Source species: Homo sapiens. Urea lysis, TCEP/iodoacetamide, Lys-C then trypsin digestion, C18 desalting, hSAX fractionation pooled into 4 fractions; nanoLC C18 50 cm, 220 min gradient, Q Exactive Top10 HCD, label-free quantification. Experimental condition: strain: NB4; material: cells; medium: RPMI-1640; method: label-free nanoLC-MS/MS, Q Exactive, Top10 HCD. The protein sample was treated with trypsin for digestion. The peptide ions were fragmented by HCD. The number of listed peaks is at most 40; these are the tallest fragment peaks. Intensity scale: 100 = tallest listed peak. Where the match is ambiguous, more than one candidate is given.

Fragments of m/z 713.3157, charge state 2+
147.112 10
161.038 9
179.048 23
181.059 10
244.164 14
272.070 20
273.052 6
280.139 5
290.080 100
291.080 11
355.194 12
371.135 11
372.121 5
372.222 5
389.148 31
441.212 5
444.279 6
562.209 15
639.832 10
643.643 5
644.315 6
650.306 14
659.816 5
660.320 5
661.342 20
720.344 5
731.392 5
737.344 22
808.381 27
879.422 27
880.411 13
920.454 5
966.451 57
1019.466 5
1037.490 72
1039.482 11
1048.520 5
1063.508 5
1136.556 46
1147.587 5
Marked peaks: 147.112 [y1 +K], 244.164 [y2 +P], 372.222 [y3 +Q], 650.306 [y5 +YD], 737.344 [y6 +S], 808.381 [y7 +A], 879.422 [y8 +A], 966.451 [y9 +S], 1037.490 [y10 +A], 1136.556 [y11 +V], 290.080 [b2 +C[Carbamidomethyl]Q[Deamidated]], 389.148 [b3 +V], 355.194 [y3-NH3], 1019.466 [y10-H2O], 272.070 [b2-H2O], 273.052 [b2-NH3], 371.135 [b3-H2O], 372.121 [b3-NH3]
Best hit: C[Carbamidomethyl]Q[Deamidated]VASAASYDQPK, probability 0.90
PTMs: carbamidomethylation on C1 and deamidation on Q2; Bond coverage: 10 of 12; Source protein: Anaphase-promoting complex subunit 5 (ANAPC5, Q9UJX4); Position in protein: 670-682; Organism: Homo sapiens; Measured neutral mass: 1424.617 Da